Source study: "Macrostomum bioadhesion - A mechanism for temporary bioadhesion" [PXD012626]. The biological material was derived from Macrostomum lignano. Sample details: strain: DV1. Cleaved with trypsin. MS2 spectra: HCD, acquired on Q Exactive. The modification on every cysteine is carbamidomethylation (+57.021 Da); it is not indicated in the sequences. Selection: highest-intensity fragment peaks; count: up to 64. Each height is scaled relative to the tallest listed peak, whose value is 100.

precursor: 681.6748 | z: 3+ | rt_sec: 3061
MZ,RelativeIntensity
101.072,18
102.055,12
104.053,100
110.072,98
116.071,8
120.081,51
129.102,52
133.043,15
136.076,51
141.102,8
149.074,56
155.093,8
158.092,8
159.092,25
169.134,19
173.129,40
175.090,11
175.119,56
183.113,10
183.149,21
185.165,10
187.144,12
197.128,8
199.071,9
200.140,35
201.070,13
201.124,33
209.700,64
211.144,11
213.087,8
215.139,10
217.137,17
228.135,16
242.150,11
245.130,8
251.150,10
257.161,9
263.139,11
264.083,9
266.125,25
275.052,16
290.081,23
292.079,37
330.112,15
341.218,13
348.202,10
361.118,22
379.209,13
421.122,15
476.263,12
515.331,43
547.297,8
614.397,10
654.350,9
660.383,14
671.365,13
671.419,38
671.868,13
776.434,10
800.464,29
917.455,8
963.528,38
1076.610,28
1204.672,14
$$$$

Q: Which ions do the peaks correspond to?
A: y1 at 175.119, y5 at 515.331, y6 at 614.397, y7 at 671.419, y8 at 800.464, y9 at 963.528, y10 at 1076.610, y11 at 1204.672, y12++ at 671.365, y14++ at 776.434, b2 at 292.079, b3 at 421.122, y1-NH3 at 158.092, y2-NH3 at 257.161, a2 at 264.083, PL-CO internal at 183.149, PL internal at 211.144, VGA internal at 228.135, QI internal at 242.150, LH internal at 251.150, HQ internal at 266.125, CE internal at 290.081, VGAL internal at 341.218, PLH internal at 348.202, CEA internal at 361.118, LHQ internal at 379.209, PLHQ internal at 476.263, imm. Q at 101.072, imm. E at 102.055, imm. M at 104.053, imm. H at 110.072, imm. C(cam) at 133.043, imm. Y at 136.076, y12++ isotope at 671.868

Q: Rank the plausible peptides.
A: MCEAPLHQIYEGVGALVR
Assignment confidence: 99%

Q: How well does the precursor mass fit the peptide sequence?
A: The theoretical m/z is 681.6765, which gives an error of -2.5 ppm.

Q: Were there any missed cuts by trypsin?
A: No missed sites.

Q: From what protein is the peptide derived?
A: receptor protein serine/threonine kinase (A0A1I8H1Z9), residues 241 to 258; number of other genes with the same peptide: 3.

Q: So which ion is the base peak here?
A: You are looking at imm. M at m/z 104.053, which corresponds to the immonium ion of methionine.